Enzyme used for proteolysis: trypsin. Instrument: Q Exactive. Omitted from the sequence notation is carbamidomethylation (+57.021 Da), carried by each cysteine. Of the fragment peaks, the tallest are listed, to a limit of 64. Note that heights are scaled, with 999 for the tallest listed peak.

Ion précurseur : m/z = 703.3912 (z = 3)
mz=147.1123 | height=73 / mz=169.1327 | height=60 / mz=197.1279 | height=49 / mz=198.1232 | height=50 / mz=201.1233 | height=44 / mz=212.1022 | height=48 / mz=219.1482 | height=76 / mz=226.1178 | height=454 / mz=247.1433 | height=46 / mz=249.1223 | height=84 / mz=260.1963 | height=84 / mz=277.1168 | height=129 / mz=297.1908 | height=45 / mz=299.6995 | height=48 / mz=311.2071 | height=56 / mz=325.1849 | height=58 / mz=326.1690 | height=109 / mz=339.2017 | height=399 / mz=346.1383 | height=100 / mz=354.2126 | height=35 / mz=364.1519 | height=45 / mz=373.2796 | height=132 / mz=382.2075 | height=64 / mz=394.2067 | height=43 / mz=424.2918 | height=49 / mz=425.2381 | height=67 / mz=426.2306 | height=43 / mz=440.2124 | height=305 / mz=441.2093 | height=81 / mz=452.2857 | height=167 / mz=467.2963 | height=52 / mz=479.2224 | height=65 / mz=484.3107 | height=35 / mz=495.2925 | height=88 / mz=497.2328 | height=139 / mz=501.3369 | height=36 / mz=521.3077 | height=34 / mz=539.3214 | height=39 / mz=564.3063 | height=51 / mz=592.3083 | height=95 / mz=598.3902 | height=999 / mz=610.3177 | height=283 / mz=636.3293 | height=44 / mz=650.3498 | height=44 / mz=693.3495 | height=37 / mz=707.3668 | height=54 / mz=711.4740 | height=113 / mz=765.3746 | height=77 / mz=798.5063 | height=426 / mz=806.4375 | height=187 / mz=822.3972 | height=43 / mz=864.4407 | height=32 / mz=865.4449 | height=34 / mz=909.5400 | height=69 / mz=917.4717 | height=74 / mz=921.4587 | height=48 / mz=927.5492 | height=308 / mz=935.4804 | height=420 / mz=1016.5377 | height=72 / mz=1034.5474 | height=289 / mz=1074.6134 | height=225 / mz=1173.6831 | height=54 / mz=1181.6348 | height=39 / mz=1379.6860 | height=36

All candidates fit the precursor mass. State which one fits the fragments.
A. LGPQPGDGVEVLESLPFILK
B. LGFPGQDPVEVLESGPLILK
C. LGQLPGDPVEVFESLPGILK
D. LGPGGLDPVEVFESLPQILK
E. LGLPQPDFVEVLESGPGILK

D fits best. For the b and y ions, the match counts are 3 for A, 3 for B, 3 for C, 19 for D and 3 for E.

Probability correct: 99%
Fragment assignments: [(147.1123, "y1"), (169.1327, "internal PV-CO"), (197.1279, "internal PV"), (198.1232, "internal PQ-CO"), (201.1233, "internal SL"), (212.1022, "internal GPG"), (219.1482, "internal VF-CO"), (226.1178, "internal PQ"), (247.1433, "internal VF"), (249.1223, "internal FE-CO"), (260.1963, "y2"), (277.1168, "internal FE"), (297.1908, "a4"), (299.6995, "y5++"), (325.1849, "b4"), (326.1690, "internal LDP"), (339.2017, "internal LPQ"), (346.1383, "internal FES-H2O"), (354.2126, "a5"), (364.1519, "internal FES"), (373.2796, "y3"), (382.2075, "b5"), (425.2381, "internal LDPV"), (426.2306, "internal SLPQ"), (440.2124, "internal PGGLD"), (452.2857, "internal LPQI"), (467.2963, "a6"), (484.3107, "y4-NH3"), (495.2925, "b6"), (501.3369, "y4"), (592.3083, "b7-H2O"), (598.3902, "y5"), (610.3177, "b7"), (707.3668, "b8"), (711.4740, "y6"), (798.5063, "y7"), (806.4375, "b9"), (909.5400, "y8-H2O"), (917.4717, "b10-H2O"), (927.5492, "y8"), (935.4804, "b10"), (1016.5377, "b11-H2O"), (1034.5474, "b11"), (1074.6134, "y9"), (1173.6831, "y10"), (1379.6860, "b14-H2O")]